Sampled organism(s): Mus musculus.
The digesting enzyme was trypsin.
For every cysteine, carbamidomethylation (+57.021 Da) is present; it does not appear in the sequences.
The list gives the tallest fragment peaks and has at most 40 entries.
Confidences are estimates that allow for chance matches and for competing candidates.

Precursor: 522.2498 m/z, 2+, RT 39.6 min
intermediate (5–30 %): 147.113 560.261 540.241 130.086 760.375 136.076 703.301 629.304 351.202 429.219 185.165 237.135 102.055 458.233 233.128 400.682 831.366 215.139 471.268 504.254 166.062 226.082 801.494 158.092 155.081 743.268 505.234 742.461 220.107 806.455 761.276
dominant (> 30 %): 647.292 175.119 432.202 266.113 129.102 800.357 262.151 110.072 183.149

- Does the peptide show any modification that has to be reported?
  No reportable modification.

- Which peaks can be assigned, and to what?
  * 647.292 = y5
* 175.119 = y1
* 432.202 = y3
* 266.113 = b3-H2O
* 560.261 = y4
* 760.375 = y6
* 429.219 = y7++
* 102.055 = a1
* 158.092 = y1-NH3

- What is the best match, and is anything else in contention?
  EGPLSQPCR
Confidence: confident
Next best: none in contention

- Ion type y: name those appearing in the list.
  y1, y3, y4, y5, y6 and y7.

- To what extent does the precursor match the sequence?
  Theoretical m/z 522.2506; mass error -1.5 ppm.

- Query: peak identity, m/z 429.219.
  mz=429.219; ion=y7++; description=the last 7 residues (PLSQPCR), charge 2+